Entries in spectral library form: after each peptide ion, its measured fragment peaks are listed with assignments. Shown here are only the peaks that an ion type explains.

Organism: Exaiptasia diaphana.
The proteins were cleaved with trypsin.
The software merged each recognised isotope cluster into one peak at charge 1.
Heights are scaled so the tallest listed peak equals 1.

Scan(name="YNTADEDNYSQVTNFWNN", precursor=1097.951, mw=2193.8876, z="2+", productMz=np.array([120.081,133.061,136.076,159.092,216.098,229.093,230.077,247.104,262.119,278.113,301.130,306.160,315.167,334.156,361.151,363.167,379.161,416.157,432.188,433.183,448.199,450.199,462.235,549.244,562.238,563.222,565.225,580.251,694.293,778.318,792.270,795.342,809.293,894.416,906.315,923.333,1068.385,1069.375,1086.400,1155.422,1173.433,1283.471,1400.568]), I=np.array([0.225,0.188,0.300,0.915,0.359,0.243,0.472,1.000,0.165,0.406,0.327,0.083,0.069,0.250,0.223,0.481,0.253,0.805,0.141,0.719,0.469,0.064,0.081,0.250,0.066,0.065,0.072,0.285,0.084,0.136,0.075,0.084,0.244,0.063,0.257,0.273,0.151,0.502,0.384,0.066,0.072,0.143,0.067]), label=["imm. F","y1","imm. Y","imm. W","int. NT","y2-H2O","y2-NH3","y2","int. NF","b2","int. WN","int. FW-CO","int. SQV","int. FW","b3-H2O","int. TNF","b3","y3-NH3","b4-H2O","y3","int. NFW","b4","int. VTNF","int. TNFW","y4-H2O","y4-NH3","b5","y4","y5","y6-NH3","b7-NH3","y6","b7","y7","b8-NH3","b8","b9-H2O","b9-NH3","b9","b10-H2O","b10","b11-H2O","b12"])
Confidence: 99%